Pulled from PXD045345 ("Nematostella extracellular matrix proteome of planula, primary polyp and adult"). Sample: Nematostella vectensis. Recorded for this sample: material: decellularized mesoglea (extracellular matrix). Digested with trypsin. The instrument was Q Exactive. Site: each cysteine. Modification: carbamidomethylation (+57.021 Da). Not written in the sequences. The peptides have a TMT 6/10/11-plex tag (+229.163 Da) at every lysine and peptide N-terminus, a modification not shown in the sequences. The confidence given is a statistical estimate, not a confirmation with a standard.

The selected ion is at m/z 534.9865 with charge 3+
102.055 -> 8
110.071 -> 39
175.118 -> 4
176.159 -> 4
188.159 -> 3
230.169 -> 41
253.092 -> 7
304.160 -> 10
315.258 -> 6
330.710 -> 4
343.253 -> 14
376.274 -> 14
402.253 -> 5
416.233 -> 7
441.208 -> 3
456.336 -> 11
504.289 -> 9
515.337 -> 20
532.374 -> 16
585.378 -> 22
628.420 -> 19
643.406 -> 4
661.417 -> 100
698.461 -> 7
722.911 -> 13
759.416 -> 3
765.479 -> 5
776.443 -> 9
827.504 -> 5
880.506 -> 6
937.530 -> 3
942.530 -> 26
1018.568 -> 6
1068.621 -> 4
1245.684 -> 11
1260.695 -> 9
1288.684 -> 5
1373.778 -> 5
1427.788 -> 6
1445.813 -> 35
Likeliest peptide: LIEIEDERK (0.99)
Modifications: only the fixed ones; Matched intensity: 57%; Bonds covered: 8 of 8; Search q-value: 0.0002; Source protein: 40S ribosomal protein S6 (NEMVEDRAFT_v1g245093, A7SGC3); Measured neutral mass: 1601.938 Da; Order not fixed by the main ion series: none
Labelled peaks: 376.27 (y1), 532.37 (y2), 661.42 (y3), 776.44 (y4), 1018.57 (y6), 1260.70 (y8), 343.25 (b1), 456.34 (b2), 585.38 (b3), 698.46 (b4), 827.50 (b5), 942.53 (b6), 643.41 (y3-18), 759.42 (y4-17), 315.26 (a1), 102.06 (immonium E), 230.17 (whole tag)